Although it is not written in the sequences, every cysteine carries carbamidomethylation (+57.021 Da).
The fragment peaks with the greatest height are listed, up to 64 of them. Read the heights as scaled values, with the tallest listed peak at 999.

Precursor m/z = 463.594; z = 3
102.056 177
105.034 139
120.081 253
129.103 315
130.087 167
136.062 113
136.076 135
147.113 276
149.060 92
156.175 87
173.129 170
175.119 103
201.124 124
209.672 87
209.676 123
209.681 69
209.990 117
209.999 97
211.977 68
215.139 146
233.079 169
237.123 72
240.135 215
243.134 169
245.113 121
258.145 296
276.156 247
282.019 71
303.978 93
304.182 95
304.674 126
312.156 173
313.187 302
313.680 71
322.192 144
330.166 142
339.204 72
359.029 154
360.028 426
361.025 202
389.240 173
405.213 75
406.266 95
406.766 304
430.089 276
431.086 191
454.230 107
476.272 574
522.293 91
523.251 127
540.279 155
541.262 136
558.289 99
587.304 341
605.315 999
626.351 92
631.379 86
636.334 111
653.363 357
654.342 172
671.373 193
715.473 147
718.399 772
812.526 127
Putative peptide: QKVDSLLESLEK
Chance of being right: 0.99
PTMs: none; Molecular formula: C60H105N15O22; Calculated monoisotopic mass: 1387.7559 Da; Matched intensity: 56%; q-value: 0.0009; Protein: Heterogeneous nuclear ribonucleoproteins C1/C2 (Hnrnpc, Q9Z204); Protein positions: 206-217; Precursor neutral mass: 1387.760 Da; Residues the ladder does not order: Q1-S5
Fragment assignments: 605.32 is y5+ | 718.40 is y6+ | 476.27 is y4+ | 653.36 is b6-H2O+ | 587.30 is y5-H2O+ | 129.10 is y1-H2O+ | 258.15 is y2-H2O+ | 147.11 is y1+ | 276.16 is y2+ | 240.14 is b2-NH3+ | 671.37 is b6+ | 102.06 is imm E | 312.16 is LES-H2O internal | 389.24 is y3+ | 654.34 is b6-NH3+ | 173.13 is SL-CO internal | 243.13 is LE internal | 130.09 is y1-NH3+ | 540.28 is b5-H2O+ | 215.14 is LE-CO internal | 330.17 is LES internal | 541.26 is b5-NH3+ | 201.12 is SL internal | 454.23 is b4-NH3+ | 558.29 is b5+ | 339.20 is b3-NH3+

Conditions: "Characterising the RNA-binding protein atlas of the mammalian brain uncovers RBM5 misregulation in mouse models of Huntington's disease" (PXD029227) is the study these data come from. This sample is of Mus musculus origin. Recorded for this sample: material: brain hemisphere dissociated cells; genotype: wild type (R6/2 littermate); treatment: UV cross-linked (254 nm); extract: oligo(dT) pull-down of RNA-bound peptides; method: Q Exactive HF, C18 nanoLC, DDA. Protein digestion was performed with trypsin. Peptide fragmentation: HCD.